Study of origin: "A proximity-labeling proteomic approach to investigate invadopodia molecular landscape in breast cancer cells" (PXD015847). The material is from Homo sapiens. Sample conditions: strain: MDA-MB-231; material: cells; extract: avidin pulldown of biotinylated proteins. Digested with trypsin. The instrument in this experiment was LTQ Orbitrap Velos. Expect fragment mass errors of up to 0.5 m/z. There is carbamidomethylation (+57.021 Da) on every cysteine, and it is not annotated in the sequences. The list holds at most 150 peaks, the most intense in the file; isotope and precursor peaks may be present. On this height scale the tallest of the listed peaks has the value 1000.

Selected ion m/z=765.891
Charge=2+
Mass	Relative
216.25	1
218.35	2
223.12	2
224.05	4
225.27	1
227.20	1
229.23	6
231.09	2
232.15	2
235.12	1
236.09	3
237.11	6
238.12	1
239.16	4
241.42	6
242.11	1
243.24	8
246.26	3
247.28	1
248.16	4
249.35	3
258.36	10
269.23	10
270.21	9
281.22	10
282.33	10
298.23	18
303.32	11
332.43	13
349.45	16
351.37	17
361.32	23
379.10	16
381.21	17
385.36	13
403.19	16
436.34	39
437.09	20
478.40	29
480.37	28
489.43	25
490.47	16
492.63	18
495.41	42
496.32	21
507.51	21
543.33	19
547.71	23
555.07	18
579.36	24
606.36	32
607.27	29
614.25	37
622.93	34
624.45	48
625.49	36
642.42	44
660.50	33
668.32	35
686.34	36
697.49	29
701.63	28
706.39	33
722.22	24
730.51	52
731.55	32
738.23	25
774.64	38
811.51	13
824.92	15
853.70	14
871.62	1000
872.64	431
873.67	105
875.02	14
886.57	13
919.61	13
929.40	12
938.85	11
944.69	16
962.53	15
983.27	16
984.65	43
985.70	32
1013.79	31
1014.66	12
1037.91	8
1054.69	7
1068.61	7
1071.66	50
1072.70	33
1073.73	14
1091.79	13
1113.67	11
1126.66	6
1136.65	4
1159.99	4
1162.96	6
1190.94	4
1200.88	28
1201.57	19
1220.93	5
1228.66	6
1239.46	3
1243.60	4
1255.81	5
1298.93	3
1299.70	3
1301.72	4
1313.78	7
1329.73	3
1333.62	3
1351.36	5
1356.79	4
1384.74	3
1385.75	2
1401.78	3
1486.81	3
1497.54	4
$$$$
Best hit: GSSVESLPPTSEGKR
Probability: 99%
Alternatives: nothing close
Elemental formula: C63H107N19O25
Calculated monoisotopic mass: 1529.7686 Da
Explained intensity: 53%
Cleavages seen: 6 of 14
Protein's organism: Homo sapiens
Identified fragments: 436.34 -> y8 2+, 489.43 -> y4, 642.42 -> b7-H2O, 774.64 -> y7, 871.62 -> y8, 872.64 -> y8 isotope, 984.65 -> y9, 985.70 -> y9 isotope, 1071.66 -> y10, 1072.70 -> y10 isotope, 1200.88 -> y11